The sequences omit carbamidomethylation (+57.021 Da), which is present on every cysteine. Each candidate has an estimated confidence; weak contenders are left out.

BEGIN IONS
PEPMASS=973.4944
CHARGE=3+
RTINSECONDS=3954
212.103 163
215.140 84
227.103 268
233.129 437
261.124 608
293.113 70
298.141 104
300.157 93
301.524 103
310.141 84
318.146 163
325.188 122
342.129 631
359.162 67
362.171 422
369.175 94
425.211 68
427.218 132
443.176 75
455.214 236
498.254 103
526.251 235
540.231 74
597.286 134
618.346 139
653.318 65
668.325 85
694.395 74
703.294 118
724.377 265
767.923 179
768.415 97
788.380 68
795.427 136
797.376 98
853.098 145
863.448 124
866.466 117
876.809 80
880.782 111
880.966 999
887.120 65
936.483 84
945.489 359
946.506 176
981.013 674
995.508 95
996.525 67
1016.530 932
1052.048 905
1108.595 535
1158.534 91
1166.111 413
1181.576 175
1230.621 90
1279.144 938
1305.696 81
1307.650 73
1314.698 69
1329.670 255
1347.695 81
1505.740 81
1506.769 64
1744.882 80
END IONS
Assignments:
ion	m/z
y(6)	724.377
y(10)++	618.346
y(13)++ +AVE	767.923
y(15)++ +PE	880.966
y(16)++ +E	945.489
y(17)++ +A	981.013
y(18)++ +A	1016.530
y(19)++ +A	1052.048
y(20)++ +L	1108.595
y(21)++ +D	1166.111
y(22)++ +E	1230.621
y(23)++ +P	1279.144
y(23)+++	853.098
y(24)++ +T	1329.670
b(2) +YP	261.124
b(3) +T	362.171
b(6) +PED	703.294
b(11)	1158.534
y(7)-NH3	863.448
y(11)-NH3	1347.695
y(16)-H2O++	936.483
a(2)	233.129
internal-PE	227.103
internal-AEP	298.141
internal-DLA	300.157
internal-PED	342.129
internal-AAEP	369.175
internal-TPED	443.176
internal-PEDL	455.214
internal-PEDLA	526.251
internal-PTPED	540.231
internal-PEDLAA	597.286
internal-PTPEDL	653.318
Possible sequences:
1. YPTPEDLAAAEPEAVEEIIRPTGFFR [very strong, 99%]
Calculated monoisotopic mass: 2917.4498 Da
Share of listed intensity explained: 78%
Bond coverage: 13 of 25
Observed mass: 2917.461 Da

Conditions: Sample from Streptomyces peucetius subsp. caesius. Proteins were cut into peptides with trypsin. The fragmentation method was HCD, and the measurements were made on Q Exactive HF.